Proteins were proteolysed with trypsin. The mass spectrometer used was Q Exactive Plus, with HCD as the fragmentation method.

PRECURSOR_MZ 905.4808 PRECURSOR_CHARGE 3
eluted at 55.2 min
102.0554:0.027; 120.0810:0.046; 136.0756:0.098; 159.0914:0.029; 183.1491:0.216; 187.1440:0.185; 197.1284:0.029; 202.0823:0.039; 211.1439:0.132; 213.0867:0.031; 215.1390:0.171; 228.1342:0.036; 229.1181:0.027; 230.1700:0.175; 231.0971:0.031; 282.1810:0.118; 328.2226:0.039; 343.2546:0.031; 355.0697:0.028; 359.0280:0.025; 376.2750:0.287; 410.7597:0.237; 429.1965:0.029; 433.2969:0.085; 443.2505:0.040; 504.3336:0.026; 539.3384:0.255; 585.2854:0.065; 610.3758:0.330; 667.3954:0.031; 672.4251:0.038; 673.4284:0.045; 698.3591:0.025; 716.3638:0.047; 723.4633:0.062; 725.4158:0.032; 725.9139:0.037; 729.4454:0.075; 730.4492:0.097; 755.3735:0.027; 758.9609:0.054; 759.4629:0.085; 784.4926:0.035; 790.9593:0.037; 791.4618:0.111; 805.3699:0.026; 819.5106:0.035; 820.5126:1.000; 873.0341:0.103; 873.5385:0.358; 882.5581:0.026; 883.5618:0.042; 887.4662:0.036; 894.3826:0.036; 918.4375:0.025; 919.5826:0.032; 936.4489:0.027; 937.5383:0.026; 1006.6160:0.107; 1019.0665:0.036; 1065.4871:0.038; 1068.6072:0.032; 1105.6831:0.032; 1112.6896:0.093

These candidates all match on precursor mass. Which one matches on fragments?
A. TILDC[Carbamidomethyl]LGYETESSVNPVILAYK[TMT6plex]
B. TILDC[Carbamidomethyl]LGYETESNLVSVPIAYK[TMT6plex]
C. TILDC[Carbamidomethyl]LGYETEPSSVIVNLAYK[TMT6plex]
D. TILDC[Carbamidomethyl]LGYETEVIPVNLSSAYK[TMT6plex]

It's B: TILDC[Carbamidomethyl]LGYETESNLVSVPIAYK[TMT6plex].

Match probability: 99%
Labelled peaks:
  376.2750 y1 +K[TMT6plex]
  539.3384 y2 +Y
  610.3758 y3 +A
  723.4633 y4 +I
  820.5126 y5 +P
  410.7597 y5++
  919.5826 y6 +V
  1006.6160 y7 +S
  1105.6831 y8 +V
  215.1390 b2 +TI
  328.2226 b3 +L
  443.2505 b4 +D
  716.3638 b6 +C[Carbamidomethyl]L
  936.4489 b8 +GY
  1065.4871 b9 +E
  197.1284 b2-H2O
  698.3591 b6-H2O
  755.3735 b7-H2O
  918.4375 b8-H2O
  187.1440 a2
  183.1491 PI-CO internal
  202.0823 SN internal
  211.1439 PI internal
  213.0867 ET-H2O internal
  228.1342 NL internal
  229.1181 LD internal
  231.0971 ET internal
  282.1810 PIA internal
  102.0554 imm. E
  136.0756 imm. Y
  230.1700 cleaved tag